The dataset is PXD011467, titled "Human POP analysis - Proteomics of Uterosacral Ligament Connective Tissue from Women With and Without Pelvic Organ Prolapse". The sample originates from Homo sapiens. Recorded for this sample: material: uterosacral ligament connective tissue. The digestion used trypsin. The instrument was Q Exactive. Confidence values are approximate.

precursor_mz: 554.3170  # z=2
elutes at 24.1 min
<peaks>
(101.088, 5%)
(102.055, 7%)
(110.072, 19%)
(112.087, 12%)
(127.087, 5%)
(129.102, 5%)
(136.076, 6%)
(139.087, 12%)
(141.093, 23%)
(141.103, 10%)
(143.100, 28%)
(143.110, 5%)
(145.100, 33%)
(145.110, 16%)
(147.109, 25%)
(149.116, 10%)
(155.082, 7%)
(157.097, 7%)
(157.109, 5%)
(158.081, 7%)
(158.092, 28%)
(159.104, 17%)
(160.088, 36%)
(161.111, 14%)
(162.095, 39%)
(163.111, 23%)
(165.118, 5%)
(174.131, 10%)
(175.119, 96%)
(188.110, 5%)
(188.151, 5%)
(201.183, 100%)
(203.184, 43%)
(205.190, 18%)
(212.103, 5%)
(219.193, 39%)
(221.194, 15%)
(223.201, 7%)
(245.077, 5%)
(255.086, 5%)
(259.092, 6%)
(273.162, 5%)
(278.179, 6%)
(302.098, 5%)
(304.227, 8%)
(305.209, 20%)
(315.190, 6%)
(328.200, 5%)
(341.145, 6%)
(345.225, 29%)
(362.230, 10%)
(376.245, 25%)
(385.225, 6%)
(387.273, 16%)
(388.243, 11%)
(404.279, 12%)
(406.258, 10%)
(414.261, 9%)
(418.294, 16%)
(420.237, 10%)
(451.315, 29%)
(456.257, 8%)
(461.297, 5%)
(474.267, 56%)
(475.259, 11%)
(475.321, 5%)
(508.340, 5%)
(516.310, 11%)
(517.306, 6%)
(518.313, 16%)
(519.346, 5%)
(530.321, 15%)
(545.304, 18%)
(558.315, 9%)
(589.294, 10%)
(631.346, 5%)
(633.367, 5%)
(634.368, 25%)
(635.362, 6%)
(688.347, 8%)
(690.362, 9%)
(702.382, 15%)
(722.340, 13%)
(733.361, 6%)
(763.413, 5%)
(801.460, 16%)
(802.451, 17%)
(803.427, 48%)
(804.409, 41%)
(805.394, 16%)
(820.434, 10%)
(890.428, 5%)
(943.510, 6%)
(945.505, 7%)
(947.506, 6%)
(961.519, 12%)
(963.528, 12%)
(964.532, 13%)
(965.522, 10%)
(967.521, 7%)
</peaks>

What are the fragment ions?
y1 +R: 175.119
y3 +GL: 345.225
y4 +E: 474.267
y5 +D: 589.294
b1 +[iTRAQ8plex]-L: 418.294
b2 +T: 519.346
b3 +D: 634.368
b4 +E: 763.413
b5 +G: 820.434
y1-H2O: 157.109
y1-NH3: 158.092
y3-NH3: 328.200
y4-H2O: 456.257
int. DEG: 302.098
imm(E): 102.055
imm(R-NH3): 112.087

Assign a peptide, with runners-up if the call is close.
[iTRAQ8plex]-LTDEGLR
ID confidence: good, 95%

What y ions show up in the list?
y1, y3, y4 and y5.

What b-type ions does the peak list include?
b1, b2, b3, b4 and b5.

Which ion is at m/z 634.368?
m/z 634.368 is labelled b3, which refers to the first 3 residues (LTD), charge 1+.

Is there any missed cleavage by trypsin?
Zero.